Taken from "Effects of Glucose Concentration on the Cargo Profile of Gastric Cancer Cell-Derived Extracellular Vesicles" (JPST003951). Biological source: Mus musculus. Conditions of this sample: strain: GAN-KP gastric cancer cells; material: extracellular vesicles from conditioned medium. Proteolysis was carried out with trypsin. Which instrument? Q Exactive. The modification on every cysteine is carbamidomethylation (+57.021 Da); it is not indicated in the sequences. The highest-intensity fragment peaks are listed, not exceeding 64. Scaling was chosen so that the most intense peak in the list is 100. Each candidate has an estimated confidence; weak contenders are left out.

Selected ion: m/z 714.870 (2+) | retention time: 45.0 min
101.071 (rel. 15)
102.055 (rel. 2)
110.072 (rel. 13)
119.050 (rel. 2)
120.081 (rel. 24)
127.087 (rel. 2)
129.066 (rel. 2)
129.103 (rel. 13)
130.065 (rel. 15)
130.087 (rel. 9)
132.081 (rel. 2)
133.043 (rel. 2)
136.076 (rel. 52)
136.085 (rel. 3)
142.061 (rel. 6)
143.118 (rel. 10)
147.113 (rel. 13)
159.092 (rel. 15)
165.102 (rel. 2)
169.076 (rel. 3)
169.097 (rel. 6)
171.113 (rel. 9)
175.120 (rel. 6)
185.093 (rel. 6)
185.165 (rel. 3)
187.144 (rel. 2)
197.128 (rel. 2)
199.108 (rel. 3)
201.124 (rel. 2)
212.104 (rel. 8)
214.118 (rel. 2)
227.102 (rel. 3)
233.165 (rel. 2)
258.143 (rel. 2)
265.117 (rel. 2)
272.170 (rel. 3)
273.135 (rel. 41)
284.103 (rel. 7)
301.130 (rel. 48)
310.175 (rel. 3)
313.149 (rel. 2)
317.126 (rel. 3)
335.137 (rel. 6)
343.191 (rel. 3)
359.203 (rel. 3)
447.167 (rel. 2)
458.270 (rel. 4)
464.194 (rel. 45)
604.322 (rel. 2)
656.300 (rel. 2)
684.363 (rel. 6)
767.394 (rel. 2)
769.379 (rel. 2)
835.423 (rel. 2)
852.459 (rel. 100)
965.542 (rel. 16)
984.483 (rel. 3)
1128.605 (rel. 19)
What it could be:
#1 NWYLPAPEVSPR (99%)
Mods: none; Molecular formula: C67H97N17O18; Monoisotopic mass: 1427.7197 Da; Intensity explained: 66%; Bond coverage: 8 of 11; From protein: Endoplasmic reticulum metallopeptidase 1 (Ermp1, Q3UVK0); Location: 753-764; Organism: Mus musculus; Order taken from the database: N1-W2, P5-A6, P7-E8
Fragment assignments: 175.120 -> y(1), 272.170 -> y(2), 359.203 -> y(3), 458.270 -> y(4), 684.363 -> y(6), 852.459 -> y(8), 965.542 -> y(9), 1128.605 -> y(10), 301.130 -> b(2), 464.194 -> b(3), 835.423 -> y(8)-NH3, 284.103 -> b(2)-NH3, 447.167 -> b(3)-NH3, 273.135 -> a(2), 169.097 -> internal PA, 185.093 -> internal SP, 199.108 -> internal PE-CO, 227.102 -> internal PE, 102.055 -> immonium E, 136.076 -> immonium Y, 159.092 -> immonium W